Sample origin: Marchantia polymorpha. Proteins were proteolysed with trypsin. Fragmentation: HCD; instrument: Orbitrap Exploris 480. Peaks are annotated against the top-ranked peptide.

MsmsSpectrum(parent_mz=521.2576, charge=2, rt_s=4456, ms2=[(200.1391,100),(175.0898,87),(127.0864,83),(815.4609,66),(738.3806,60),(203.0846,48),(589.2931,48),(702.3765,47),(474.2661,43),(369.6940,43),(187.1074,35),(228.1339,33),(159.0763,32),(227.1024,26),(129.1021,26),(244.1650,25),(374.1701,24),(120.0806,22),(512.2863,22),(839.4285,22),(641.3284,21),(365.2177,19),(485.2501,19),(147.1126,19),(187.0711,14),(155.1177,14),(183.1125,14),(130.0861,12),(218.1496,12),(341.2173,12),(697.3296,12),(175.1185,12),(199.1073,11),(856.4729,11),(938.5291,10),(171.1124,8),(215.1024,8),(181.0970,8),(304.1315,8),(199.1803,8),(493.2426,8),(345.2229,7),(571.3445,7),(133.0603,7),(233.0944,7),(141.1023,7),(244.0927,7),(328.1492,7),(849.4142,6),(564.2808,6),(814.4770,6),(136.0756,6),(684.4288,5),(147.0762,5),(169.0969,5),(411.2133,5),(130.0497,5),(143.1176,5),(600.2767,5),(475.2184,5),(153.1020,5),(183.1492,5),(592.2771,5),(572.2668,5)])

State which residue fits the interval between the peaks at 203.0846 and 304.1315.
Here the gap is 101.0469, a match for threonine (T) with its residue mass of 101.0477.

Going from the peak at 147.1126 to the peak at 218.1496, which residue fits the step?
The two peaks differ by 71.0370; this matches alanine (A), residue mass 71.0371.

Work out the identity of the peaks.
mz,ion
147.1126,y1 +K
218.1496,y2 +A
365.2177,y3 +F
512.2863,y4 +F
641.3284,y5 +E
738.3806,y6 +P
369.6940,y6^2+
839.4285,y7 +T
203.0846,b2 +AM
304.1315,b3 +T
129.1021,y1-H2O
130.0861,y1-NH3
200.1391,y2-H2O
411.2133,y7-H2O^2+
175.0898,a2
328.1492,internal-TPE
374.1701,internal-PEF
475.2184,internal-TPEF
592.2771,internal-PEFFA
120.0806,immonium F

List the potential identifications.
AMTPEFFAK, probability 99%
Likely co-fragmented peptide: DAGDLIDVPK, 2+, precursor 521.77. Ions: b2 187.0711, b3 244.0927, y2 244.1650, y5 571.3445, y6 684.4288, y8 856.4729